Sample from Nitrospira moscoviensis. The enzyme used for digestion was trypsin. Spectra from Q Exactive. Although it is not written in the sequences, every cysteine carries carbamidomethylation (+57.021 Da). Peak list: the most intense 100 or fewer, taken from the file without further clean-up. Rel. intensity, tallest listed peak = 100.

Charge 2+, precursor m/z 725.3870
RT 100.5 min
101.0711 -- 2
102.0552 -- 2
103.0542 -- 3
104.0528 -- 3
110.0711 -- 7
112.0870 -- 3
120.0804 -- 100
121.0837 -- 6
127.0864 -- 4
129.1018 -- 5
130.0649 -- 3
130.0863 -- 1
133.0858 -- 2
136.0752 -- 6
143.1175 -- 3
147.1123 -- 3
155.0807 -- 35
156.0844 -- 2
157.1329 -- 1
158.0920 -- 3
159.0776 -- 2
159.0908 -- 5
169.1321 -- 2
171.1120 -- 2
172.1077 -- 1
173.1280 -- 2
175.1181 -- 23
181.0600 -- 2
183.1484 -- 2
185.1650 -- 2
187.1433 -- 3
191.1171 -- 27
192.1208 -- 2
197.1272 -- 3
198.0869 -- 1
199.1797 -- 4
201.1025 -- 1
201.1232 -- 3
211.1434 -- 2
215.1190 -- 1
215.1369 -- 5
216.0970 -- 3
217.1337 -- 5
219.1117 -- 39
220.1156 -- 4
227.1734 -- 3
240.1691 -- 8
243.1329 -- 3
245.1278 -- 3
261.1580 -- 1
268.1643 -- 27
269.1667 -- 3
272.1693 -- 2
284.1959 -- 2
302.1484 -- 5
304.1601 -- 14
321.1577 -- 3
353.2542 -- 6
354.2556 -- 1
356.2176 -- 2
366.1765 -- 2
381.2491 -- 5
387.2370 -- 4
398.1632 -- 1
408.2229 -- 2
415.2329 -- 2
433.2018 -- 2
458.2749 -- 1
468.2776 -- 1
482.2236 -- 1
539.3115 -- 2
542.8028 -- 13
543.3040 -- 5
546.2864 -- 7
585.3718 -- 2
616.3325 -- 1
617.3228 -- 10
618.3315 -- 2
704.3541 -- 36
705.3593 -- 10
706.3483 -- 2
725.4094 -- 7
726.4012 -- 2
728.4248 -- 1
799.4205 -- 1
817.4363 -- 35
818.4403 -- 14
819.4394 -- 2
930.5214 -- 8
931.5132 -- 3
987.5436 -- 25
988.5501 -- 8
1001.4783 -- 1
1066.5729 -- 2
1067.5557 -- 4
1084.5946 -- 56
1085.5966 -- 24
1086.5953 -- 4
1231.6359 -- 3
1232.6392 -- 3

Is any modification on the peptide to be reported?
None.

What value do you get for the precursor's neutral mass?
The m/z less the proton mass (1.00728), all multiplied by 2, is 1448.759 Da.

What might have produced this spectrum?
FAFPGILSALEER
ID confidence: 99%

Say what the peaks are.
- 102.0552: imm(E)
- 112.0870: imm(R-17)
- 120.0804: imm(F)
- 121.0837: imm(F) iso1
- 127.0864: int PG-28
- 143.1175: int GI-28
- 155.0807: int PG
- 156.0844: int PG iso1
- 158.0920: y1-17
- 159.0776: int SA
- 171.1120: int GI
- 173.1280: int LS-28
- 175.1181: y1
- 191.1171: a2
- 192.1208: a2 iso1
- 199.1797: int IL-28
- 201.1025: b2-18
- 201.1232: int LS
- 215.1369: int LE-28
- 217.1337: int FP-28
- 219.1117: b2
- 220.1156: b2 iso1
- 227.1734: int IL
- 243.1329: int LE
- 245.1278: int FP
- 268.1643: int PGI
- 269.1667: int PGI iso1
- 284.1959: int GIL
- 302.1484: int FPG
- 304.1601: y2
- 366.1765: b3
- 381.2491: int PGIL
- 415.2329: int FPGI
- 433.2018: y3
- 468.2776: int PGILS
- 542.8028: y10^2
- 543.3040: y10^2 iso1
- 546.2864: y4
- 616.3325: y11^2
- 617.3228: y5
- 618.3315: y5 iso1
- 704.3541: y6
- 705.3593: y6 iso1
- 799.4205: y7-18
- 817.4363: y7
- 818.4403: y7 iso1
- 819.4394: y7 iso2
- 930.5214: y8
- 987.5436: y9
- 988.5501: y9 iso1
- 1084.5946: y10
- 1085.5966: y10 iso1
- 1086.5953: y10 iso2

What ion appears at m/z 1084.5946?
Peak at m/z 1084.5946, assigned y10: the last 10 residues (PGILSALEER), charge 1+.

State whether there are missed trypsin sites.
The peptide contains none.